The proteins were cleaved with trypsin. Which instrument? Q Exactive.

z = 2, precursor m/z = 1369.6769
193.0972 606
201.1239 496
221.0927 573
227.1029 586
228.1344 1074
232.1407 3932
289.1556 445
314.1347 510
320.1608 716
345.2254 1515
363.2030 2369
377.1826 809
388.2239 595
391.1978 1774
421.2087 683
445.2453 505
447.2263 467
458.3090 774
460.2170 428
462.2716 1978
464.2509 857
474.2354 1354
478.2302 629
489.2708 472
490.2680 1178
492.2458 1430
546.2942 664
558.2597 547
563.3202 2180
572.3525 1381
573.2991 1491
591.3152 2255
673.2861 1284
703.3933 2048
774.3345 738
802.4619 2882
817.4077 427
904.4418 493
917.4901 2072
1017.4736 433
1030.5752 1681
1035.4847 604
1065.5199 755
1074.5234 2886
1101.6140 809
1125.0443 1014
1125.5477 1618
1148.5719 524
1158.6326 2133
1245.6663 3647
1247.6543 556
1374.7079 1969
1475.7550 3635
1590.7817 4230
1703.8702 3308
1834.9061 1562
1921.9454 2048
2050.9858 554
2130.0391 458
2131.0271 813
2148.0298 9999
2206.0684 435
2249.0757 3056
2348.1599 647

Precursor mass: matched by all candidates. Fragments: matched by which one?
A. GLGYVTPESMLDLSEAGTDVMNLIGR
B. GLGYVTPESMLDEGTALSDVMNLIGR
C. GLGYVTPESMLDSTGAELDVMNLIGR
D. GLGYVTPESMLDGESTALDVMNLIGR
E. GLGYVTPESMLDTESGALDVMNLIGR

The answer is E, GLGYVTPESMLDTESGALDVMNLIGR. Matched b and y fragment ions: 26 for A, 26 for B, 27 for C, 28 for D and 31 for E.

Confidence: secure, 99%
Ions assigned: 193.0972 [internal-GY-CO], 201.1239 [internal-VT], 221.0927 [internal-GY], 227.1029 [internal-PE], 228.1344 [b(3)], 232.1407 [y(2)], 314.1347 [internal-PES], 320.1608 [internal-GYV], 345.2254 [y(3)], 363.2030 [a(4)], 391.1978 [b(4)], 421.2087 [internal-GYVT], 458.3090 [y(4)], 462.2716 [a(5)], 490.2680 [b(5)], 558.2597 [internal-PESML], 563.3202 [a(6)], 572.3525 [y(5)], 573.2991 [b(6)-H2O], 591.3152 [b(6)], 673.2861 [internal-PESMLD], 703.3933 [y(6)], 802.4619 [y(7)], 817.4077 [b(8)], 904.4418 [b(9)], 917.4901 [y(8)], 1017.4736 [b(10)-H2O], 1030.5752 [y(9)], 1035.4847 [b(10)], 1065.5199 [y(20)-H2O(2+)], 1074.5234 [y(20)(2+)], 1101.6140 [y(10)], 1125.0443 [y(21)(2+)], 1125.5477 [y(21)(2+)+i], 1148.5719 [b(11)], 1158.6326 [y(11)], 1245.6663 [y(12)], 1374.7079 [y(13)], 1475.7550 [y(14)], 1590.7817 [y(15)], 1703.8702 [y(16)], 1834.9061 [y(17)], 1921.9454 [y(18)], 2050.9858 [y(19)], 2130.0391 [y(20)-H2O], 2131.0271 [y(20)-NH3], 2148.0298 [y(20)], 2249.0757 [y(21)], 2348.1599 [y(22)]